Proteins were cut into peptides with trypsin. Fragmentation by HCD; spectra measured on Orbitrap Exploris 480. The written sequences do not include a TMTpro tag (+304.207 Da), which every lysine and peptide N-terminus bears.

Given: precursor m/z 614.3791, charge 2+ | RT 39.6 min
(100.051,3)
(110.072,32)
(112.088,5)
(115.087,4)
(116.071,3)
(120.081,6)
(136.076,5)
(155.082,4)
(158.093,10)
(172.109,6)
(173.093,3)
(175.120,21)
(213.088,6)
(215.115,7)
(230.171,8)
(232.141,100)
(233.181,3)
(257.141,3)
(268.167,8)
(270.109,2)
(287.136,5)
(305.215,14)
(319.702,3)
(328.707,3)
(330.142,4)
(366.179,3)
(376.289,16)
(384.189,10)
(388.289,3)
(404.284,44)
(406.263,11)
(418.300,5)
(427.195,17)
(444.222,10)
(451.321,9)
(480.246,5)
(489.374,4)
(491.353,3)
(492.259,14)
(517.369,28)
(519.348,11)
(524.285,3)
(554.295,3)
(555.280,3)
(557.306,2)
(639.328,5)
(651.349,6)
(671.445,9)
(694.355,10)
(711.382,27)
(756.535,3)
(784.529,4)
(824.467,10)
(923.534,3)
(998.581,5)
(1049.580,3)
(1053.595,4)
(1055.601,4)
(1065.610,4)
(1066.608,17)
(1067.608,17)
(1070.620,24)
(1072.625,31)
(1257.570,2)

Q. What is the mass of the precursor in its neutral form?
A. 1226.744 Da, where the mass equals 2 times (m/z − 1.00728).

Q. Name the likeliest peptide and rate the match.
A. VIPGLPDGR 0.99

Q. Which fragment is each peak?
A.
| m/z | ion |
|---|---|
| 175.120 | y1 |
| 232.141 | y2 |
| 444.222 | y4 |
| 557.306 | y5 |
| 711.382 | y7 |
| 824.467 | y8 |
| 404.284 | b1 |
| 517.369 | b2 |
| 671.445 | b4 |
| 784.529 | b5 |
| 158.093 | y1-NH3 |
| 215.115 | y2-NH3 |
| 330.142 | y3-NH3 |
| 427.195 | y4-NH3 |
| 694.355 | y7-NH3 |
| 376.289 | a1 |
| 489.374 | a2 |
| 756.535 | a5 |
| 155.082 | int PG |
| 213.088 | int PD |
| 268.167 | int IPG |
| 270.109 | int PDG |
| 480.246 | int PGLPD |
| 112.088 | Imm-R-NH3 |
| 305.215 | whole tag |

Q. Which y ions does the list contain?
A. y1, y2, y4, y5, y7 and y8.

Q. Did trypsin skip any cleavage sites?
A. No site was missed.

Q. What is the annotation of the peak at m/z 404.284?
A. m/z 404.284 is b1: the first residue (V), charge 1+.

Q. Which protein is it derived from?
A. Multifunctional protein CAD (Cad, B2RQC6), residues 1840 to 1848.